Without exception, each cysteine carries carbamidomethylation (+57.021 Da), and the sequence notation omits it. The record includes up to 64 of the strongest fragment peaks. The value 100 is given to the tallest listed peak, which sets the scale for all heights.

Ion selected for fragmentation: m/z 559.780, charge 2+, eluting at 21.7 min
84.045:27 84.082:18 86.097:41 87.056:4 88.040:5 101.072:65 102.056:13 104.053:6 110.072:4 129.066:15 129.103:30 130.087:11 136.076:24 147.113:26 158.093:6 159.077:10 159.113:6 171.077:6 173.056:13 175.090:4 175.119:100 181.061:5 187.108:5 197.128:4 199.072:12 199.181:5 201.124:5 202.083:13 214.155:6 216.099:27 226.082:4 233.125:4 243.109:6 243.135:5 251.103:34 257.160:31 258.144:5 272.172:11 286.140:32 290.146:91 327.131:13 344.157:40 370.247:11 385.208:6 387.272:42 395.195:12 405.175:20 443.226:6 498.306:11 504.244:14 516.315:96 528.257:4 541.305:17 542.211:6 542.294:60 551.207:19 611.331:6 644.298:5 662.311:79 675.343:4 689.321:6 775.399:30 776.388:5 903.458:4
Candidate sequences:
  TNQIGTVN[+0.9840]DR, 99%
Modified residues: deamidation on N8 | Molecular formula: C44H75N15O19 | Intensity explained: 47% | Bonds covered: 7 of 9 | Taxon: Homo sapiens | Neutral mass: 1117.545 Da | Order taken from the database: T1-N2, G5-T6
Interpreted peaks:
84.045 27 Imm-Q-NH3
84.082 18 ?
86.097 41 Imm-L/I
87.056 4 Imm-N
88.040 5 Imm-D
101.072 65 Imm-Q
102.056 13 ?
104.053 6 ?
110.072 4 ?
129.066 15 ?
129.103 30 ?
130.087 11 ?
136.076 24 ?
147.113 26 ?
158.093 6 y1-NH3
159.077 10 ?
159.113 6 ?
171.077 6 ?
173.056 13 ?
175.090 4 ?
175.119 100 y1
181.061 5 ?
187.108 5 ?
197.128 4 ?
199.072 12 b2-NH3
199.181 5 ?
201.124 5 ?
202.083 13 ?
214.155 6 ?
216.099 27 b2
226.082 4 ?
233.125 4 ?
243.109 6 ?
243.135 5 ?
251.103 34 ?
257.160 31 ?
258.144 5 GTV internal
272.172 11 ?
286.140 32 ?
290.146 91 y2
327.131 13 b3-NH3
344.157 40 b3
370.247 11 ?
385.208 6 ?
387.272 42 ?
395.195 12 ?
405.175 20 y3
443.226 6 y8-H2O^2
498.306 11 ?
504.244 14 y4
516.315 96 ?
528.257 4 ?
541.305 17 ?
542.211 6 ?
542.294 60 ?
551.207 19 ?
611.331 6 ?
644.298 5 y6-H2O
662.311 79 y6
675.343 4 ?
689.321 6 ?
775.399 30 y7
776.388 5 ?
903.458 4 y8

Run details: This one is from Homo sapiens. The enzyme used for digestion was trypsin. Peptide fragmentation: HCD.